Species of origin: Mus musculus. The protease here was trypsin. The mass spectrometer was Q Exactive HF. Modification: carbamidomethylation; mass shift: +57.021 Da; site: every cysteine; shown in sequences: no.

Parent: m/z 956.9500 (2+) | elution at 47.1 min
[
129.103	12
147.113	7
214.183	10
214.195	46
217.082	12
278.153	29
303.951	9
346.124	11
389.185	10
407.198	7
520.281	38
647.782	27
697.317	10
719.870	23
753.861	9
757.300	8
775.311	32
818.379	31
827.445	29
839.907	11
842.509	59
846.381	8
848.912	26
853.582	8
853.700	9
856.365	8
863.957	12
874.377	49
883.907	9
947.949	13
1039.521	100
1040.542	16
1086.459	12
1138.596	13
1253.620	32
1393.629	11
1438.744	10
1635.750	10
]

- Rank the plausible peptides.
  - TDEEGKDVPDHAVLEMK [99%]

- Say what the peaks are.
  {"129.103": "y1-H2O", "147.113": "y1", "217.082": "b2", "278.153": "y2", "346.124": "b3", "389.185": "y3-H2O", "407.198": "y3", "520.281": "y4", "647.782": "b12(2+)", "697.317": "b13(2+)", "719.870": "y13(2+)", "753.861": "b14(2+)", "757.300": "b7-H2O", "775.311": "b7", "818.379": "b15(2+)", "827.445": "y7", "839.907": "y15-H2O(2+)", "846.381": "a8", "848.912": "y15(2+)", "856.365": "b8-H2O", "874.377": "b8", "883.907": "b16(2+)", "947.949": "precursor-H2O(2+)", "1039.521": "y9", "1086.459": "b10", "1138.596": "y10", "1253.620": "y11", "1393.629": "b13", "1438.744": "y13", "1635.750": "b15"}

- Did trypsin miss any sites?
  1 skipped, after K6.